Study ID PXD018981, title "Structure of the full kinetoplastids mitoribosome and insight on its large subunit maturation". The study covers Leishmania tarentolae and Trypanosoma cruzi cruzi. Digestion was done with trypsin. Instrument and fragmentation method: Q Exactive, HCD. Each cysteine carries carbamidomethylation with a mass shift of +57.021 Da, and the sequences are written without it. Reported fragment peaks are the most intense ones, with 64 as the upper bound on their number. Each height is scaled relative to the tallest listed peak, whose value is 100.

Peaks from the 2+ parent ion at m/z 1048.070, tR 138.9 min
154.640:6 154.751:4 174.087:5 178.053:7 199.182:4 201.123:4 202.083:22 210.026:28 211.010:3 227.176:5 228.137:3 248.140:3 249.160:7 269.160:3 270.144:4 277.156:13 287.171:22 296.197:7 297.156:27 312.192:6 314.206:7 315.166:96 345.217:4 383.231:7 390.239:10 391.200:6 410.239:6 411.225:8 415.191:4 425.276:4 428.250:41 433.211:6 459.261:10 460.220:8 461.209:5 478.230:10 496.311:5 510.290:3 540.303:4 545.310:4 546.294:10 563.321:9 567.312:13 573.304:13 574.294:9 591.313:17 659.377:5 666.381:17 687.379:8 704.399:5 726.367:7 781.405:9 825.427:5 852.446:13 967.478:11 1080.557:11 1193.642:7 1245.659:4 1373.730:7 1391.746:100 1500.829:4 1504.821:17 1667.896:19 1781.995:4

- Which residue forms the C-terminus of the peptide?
  Lysine [K].

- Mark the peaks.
  510.290	y4
567.312	y5
666.381	y6
781.405	y7
852.446	y8
967.478	y9
1080.557	y10
1193.642	y11
1391.746	y13
1504.821	y14
1667.896	y15
202.083	b2
315.166	b3
428.250	b4
591.313	b5
704.399	b6
1373.730	y13-H2O
297.156	b3-H2O
410.239	b4-H2O
411.225	b4-NH3
573.304	b5-H2O
574.294	b5-NH3
687.379	b6-NH3
174.087	a2
287.171	a3
563.321	a5
199.182	int. LI-CO
201.123	int. SL
227.176	int. LI
249.160	int. IY-CO
277.156	int. IY
296.197	int. SLI-H2O
312.192	int. LPT
314.206	int. SLI
390.239	int. LIY
425.276	int. LPTL
540.303	int. PTLID

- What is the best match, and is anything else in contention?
  NSLIYLPTLIDADVGTYVK (confidence 99%)

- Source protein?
  Large ribosomal subunit protein uL3m (LtaPh_2900300, A0A640KS05, Leishmania tarentolae), residues 313 to 331.